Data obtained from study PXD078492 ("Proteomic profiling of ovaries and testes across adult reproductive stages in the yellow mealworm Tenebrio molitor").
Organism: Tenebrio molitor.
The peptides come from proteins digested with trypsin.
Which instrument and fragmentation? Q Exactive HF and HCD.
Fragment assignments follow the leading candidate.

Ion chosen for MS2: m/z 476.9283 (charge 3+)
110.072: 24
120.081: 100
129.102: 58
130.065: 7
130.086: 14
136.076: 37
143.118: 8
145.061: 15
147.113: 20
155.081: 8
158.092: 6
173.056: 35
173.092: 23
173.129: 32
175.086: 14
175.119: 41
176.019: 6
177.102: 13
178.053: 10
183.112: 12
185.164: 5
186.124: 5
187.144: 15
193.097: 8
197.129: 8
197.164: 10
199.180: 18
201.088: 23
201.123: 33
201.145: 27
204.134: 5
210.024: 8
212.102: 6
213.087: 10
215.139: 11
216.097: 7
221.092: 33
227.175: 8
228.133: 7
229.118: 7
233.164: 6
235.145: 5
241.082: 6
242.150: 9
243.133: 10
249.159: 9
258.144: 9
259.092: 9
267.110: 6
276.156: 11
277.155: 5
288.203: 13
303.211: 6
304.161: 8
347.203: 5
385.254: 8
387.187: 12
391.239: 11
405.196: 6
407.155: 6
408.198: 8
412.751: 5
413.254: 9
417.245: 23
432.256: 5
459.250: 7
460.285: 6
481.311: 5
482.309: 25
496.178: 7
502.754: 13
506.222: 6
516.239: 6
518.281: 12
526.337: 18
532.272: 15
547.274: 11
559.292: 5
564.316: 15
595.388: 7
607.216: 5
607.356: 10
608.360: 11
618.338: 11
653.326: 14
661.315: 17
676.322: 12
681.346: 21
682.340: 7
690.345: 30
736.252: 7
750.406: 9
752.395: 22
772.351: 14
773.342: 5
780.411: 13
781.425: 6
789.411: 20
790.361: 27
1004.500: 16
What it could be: no peptide assigned